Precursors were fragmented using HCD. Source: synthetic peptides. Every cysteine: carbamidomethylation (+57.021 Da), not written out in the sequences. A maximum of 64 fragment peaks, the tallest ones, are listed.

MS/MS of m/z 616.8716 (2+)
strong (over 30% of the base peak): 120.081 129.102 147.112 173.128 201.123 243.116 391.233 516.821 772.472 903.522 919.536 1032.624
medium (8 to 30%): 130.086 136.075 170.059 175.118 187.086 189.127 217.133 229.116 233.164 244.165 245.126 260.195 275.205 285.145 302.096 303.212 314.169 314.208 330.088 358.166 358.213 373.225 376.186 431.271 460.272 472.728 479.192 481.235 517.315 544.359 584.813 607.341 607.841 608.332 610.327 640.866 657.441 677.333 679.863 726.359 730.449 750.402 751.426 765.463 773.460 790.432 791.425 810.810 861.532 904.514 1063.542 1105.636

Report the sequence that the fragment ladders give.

The precursor m/z of 616.8716 at charge 2+ translates to a neutral mass of 1231.729 Da.

y series, reading in from the C-terminus, initial value water plus a proton (19.018):
y1 147.112: +128.094 = K
y2 303.212: +156.100 = R
y3 431.271: +128.059 = Q
y4 544.359: +113.088 = L/I
y5 657.441: +113.082 = L/I
y6 772.472: +115.031 = D
y7 919.536: +147.064 = F
y8 1032.624: +113.088 = L/I
Intact peptide (MH+) less the final y ion: 200.11 = a gap (could be L/I + S, or T + V, in either order)

b fragments, read from the N-terminus, starting with one proton (1.007):
b2 201.123: +200.116 = a gap (could be L/I + S, or T + V, in either order)
b3 314.208: +113.085 = L/I

From these steps alone: (200.116 Da)LFDLLQRK. Mass does not tell L from I, so L stands for either.

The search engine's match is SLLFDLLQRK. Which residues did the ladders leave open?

SL weighs 200.116, for the gap of 200.116.
The whole peptide comes to 1231.729 Da, against 1231.729 measured.

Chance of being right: 0.99
Fragment assignments: y1 147.112 | y2 303.212 | y3 431.271 | y4 544.359 | y5 657.441 | y6 772.472 | y7 919.536 | y7(2+) 460.272 | y8 1032.624 | y8(2+) 516.821 | b2 201.123 | b3 314.208 | y1-H2O 129.102 | y1-NH3 130.086 | a2 173.128 | int(LFD) 376.186 | imm F 120.081